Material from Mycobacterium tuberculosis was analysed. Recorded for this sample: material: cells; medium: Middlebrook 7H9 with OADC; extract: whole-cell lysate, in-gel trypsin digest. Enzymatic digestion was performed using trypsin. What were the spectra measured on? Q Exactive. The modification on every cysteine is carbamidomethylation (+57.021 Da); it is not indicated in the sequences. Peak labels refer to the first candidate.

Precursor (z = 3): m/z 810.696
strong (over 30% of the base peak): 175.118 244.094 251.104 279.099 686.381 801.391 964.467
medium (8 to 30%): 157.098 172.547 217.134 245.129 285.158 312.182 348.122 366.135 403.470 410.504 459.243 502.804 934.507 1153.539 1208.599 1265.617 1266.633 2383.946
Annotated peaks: y1 (175.118) | internal-PF-CO (217.134) | internal-DGA (244.094) | internal-PF (245.129) | a2 (251.104) | b2 (279.099) | y2 (312.182) | b3-H2O (348.122) | b3 (366.135) | y3 (459.243) | y6 (686.381) | y7 (801.391) | y8 (964.467) | y10 (1208.599) | y11 (1265.617)
Ranked matches:
1. DYSTQNASGGPSGPFYDGAVFHR (confidence 0.90)
Matched intensity: 77%
Species: Mycobacterium tuberculosis
Precursor neutral mass: 2429.066 Da
Order not shown by the fragments: D1-Y2, T4-S12, P14-F15, G18-V20